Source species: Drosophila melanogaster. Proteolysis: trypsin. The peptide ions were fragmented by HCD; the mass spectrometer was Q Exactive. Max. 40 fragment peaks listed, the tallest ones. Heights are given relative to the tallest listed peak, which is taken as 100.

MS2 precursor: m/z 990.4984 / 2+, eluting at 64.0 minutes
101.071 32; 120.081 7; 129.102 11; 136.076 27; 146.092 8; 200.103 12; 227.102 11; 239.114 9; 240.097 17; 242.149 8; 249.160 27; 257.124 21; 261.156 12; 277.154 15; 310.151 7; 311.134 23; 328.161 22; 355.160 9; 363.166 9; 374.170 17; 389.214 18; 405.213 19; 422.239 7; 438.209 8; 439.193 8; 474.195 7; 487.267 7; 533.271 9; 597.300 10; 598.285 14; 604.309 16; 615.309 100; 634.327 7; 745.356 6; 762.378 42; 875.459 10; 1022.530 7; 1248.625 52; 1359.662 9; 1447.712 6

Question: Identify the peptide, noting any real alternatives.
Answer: YLQQAQPEFIFPEGANK
Match probability: 99%

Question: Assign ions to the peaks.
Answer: 615.31 [y6], 1248.63 [y11], 762.38 [y7], 101.07 [imm. Q], 136.08 [imm. Y], 249.16 [a2], 328.16 [QQA internal], 257.12 [QQ internal], 405.21 [b3], 389.21 [y4], 374.17 [PEF internal], 604.31 [b5], 277.15 [b2], 598.29 [y6-NH3], 200.10 [QA internal], 261.16 [y2], 227.10 [PE internal], 129.10 [y1-H2O], 597.30 [y6-H2O], 875.46 [y8], 355.16 [QPE internal], 533.27 [b4], 1359.66 [y12-NH3], 242.15 [LQ internal], 1022.53 [y9], 120.08 [imm. F], 634.33 [PEFIF internal], 1447.71 [y13], 745.36 [y7-NH3]

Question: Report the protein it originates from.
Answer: SD19278p (Tim23, Q8MRW1), residues 48 to 64.